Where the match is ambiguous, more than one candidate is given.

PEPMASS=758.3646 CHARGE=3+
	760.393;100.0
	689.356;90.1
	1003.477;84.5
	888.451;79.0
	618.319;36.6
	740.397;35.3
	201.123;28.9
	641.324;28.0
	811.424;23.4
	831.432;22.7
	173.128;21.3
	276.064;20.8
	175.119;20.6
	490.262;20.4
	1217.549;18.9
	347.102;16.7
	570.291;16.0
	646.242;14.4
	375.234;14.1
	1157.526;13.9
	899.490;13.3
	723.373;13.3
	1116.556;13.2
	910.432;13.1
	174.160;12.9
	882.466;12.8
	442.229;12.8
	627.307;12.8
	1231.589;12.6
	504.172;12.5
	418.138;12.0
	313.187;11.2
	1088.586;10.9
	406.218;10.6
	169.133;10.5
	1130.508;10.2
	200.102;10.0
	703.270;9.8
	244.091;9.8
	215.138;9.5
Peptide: LAQEGAAVAAC(cam)DLDGAAAQDTVR
Match confidence: firm, 99%
Molecular formula: C92H153N29O36S; Calculated monoisotopic mass: 2272.0754 Da; Share of listed intensity explained: 84%; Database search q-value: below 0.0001; Measured neutral mass: 2272.072 Da
Peak annotations: 760.393 y7, 689.356 y6, 1003.477 y10, 888.451 y9, 618.319 y5, 740.397 b8, 201.123 TV internal, 641.324 b7, 811.424 b9, 831.432 y8, 173.128 TV-CO internal, 276.064 C(cam)D internal, 175.119 y1, 490.262 y4, 347.102 AC(cam)D internal, 570.291 b6, 375.234 y3, 1157.526 b12, 723.373 b8-NH3, 1116.556 y11, 882.466 b10, 442.229 b4, 1231.589 y12, 504.172 C(cam)DLD internal, 418.138 AAC(cam)D internal, 313.187 b3, 200.102 AQ internal, 244.091 QD internal

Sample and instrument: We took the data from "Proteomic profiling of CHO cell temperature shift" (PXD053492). Species: Cricetulus griseus. Experimental condition: strain: CHO-K1 (monoclonal antibody producing); material: cells; medium: SFM-II; treatment: 37 °C (no shift). Proteolysis was carried out with trypsin. The measurements used Orbitrap Eclipse as the mass spectrometer and HCD for fragmentation.